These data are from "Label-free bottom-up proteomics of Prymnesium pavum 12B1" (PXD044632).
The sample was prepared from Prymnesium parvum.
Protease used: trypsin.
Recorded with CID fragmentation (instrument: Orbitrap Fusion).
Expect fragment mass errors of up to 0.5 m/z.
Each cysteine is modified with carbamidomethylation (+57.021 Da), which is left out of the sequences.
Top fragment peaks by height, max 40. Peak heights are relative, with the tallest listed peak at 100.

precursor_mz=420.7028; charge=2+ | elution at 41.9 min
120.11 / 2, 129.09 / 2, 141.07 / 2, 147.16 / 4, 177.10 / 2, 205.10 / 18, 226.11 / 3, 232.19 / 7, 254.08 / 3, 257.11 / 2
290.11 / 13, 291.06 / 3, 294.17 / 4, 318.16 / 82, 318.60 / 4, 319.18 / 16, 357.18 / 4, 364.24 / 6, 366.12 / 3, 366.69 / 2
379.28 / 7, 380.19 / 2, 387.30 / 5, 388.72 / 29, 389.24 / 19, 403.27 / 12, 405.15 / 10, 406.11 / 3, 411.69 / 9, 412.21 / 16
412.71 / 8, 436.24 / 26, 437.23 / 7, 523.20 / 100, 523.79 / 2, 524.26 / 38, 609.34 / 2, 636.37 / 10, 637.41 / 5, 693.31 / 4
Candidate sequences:
#1 M[+15.9949]GISGFGR: firm, 99%
PTMs: oxidation on M1
Chemical formula: C35H57N11O11S
Monoisotopic mass: 839.3960 Da
Mass error: -5.9 ppm
Bond coverage: 6 of 7
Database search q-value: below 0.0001
Protein: Glyceraldehyde-3-phosphate dehydrogenase (AB1Y20_022089, A0AB34JHZ5)
Order taken from the database: G7-R8
Explained peaks: a2 = 177.10; b2 = 205.10; y2 = 232.19; a3 = 290.11; b3 = 318.16; y3 = 379.28; y3 isotope = 380.19; b4-H2O = 387.30; b4 = 405.15; b4 isotope = 406.11; precursor-H2O 2+ = 411.69; y4 = 436.24; y4 isotope = 437.23; y5 = 523.20; b6 = 609.34; y6 = 636.37; y6 isotope = 637.41; y7 = 693.31